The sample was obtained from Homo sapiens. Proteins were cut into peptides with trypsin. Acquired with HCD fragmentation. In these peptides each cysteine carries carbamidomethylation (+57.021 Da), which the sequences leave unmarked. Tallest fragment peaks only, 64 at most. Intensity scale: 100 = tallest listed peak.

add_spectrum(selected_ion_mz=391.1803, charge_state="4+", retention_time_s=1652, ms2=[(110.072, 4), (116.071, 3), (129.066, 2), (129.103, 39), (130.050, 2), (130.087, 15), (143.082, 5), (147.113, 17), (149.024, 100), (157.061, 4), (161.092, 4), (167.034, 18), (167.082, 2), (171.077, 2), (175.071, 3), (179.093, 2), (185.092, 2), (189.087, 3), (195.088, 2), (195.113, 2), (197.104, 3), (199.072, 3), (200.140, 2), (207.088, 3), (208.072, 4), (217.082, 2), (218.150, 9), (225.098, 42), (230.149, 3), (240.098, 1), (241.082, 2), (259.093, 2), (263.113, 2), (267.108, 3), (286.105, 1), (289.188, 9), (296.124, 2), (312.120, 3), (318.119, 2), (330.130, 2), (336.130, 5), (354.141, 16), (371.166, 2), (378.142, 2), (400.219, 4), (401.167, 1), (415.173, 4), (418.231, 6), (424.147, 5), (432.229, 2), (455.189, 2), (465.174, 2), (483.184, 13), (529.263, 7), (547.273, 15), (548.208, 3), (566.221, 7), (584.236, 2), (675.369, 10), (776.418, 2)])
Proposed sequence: SHEETDSTKEEAAK
Probability: 99%
Mods: none | Elemental formula: C62H100N18O29 | Calculated monoisotopic mass: 1560.6904 Da | Share of listed intensity explained: 61% | Backbone bonds with an ion: 12 of 13 | From protein: Secretogranin-3 (SCG3, Q8WXD2) | Position in protein: 362-375 | Residues whose order the peaks leave open: S1-H2
Peaks accounted for: y1 (147.113), y2 (218.150), y3 (289.188), y4 (418.231), y5 (547.273), y6 (675.369), y7 (776.418), y8++ (432.229), b2 (225.098), b3 (354.141), b4 (483.184), b5 (584.236), y1-H2O (129.103), y1-NH3 (130.087), y2-H2O (200.140), y4-H2O (400.219), y5-H2O (529.263), b2-H2O (207.088), b3-H2O (336.130), b4-H2O (465.174), b5-H2O (566.221), a2 (197.104), a4 (455.189), internal AA (143.082), internal ST-CO (161.092), internal ST-H2O (171.077), internal ST (189.087), internal TD-H2O (199.072), internal TD (217.082), internal TK (230.149), internal EE-H2O (241.082), internal EE (259.093), internal HE (267.108), internal EEA-H2O (312.120), internal EEA (330.130), internal EEAA (401.167), Imm-H (110.072)